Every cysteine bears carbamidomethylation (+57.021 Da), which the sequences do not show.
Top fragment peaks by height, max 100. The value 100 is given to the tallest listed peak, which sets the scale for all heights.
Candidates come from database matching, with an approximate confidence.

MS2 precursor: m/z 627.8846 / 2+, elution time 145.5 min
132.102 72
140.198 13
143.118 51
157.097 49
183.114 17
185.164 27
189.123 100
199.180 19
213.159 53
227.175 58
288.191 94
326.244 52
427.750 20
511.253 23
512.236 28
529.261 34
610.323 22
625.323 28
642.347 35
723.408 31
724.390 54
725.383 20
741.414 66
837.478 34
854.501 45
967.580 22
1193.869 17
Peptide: IDNSVLVLIVGL 0.99
PTMs: none; Chemical formula: C58H103N13O17; Monoisotopic mass: 1253.7595 Da; Precursor error: -3.9 ppm; Bond coverage: 7 of 11; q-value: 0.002; Specificity: one end was not made by the enzyme; Residues the ladder does not order: I1-V5
Interpreted peaks: 132.102 = y1; 157.097 = int. VG; 185.164 = int. VL-CO; 189.123 = y2; 199.180 = int. LI-CO; 213.159 = int. VL; 227.175 = int. LI; 288.191 = y3; 326.244 = int. LVL; 511.253 = b5-H2O; 512.236 = b5-NH3; 529.261 = b5; 625.323 = b6-NH3; 642.347 = b6; 723.408 = b7-H2O; 724.390 = b7-NH3; 741.414 = b7; 837.478 = b8-NH3; 854.501 = b8; 967.580 = b9

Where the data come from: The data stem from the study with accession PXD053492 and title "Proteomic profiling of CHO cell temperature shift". Derived from Cricetulus griseus. Experimental condition: strain: CHO-K1 (monoclonal antibody producing); material: cells; medium: SFM-II; treatment: 37 °C (no shift). Proteins were subjected to digestion with trypsin. Note that the data were acquired on Orbitrap Eclipse with HCD fragmentation.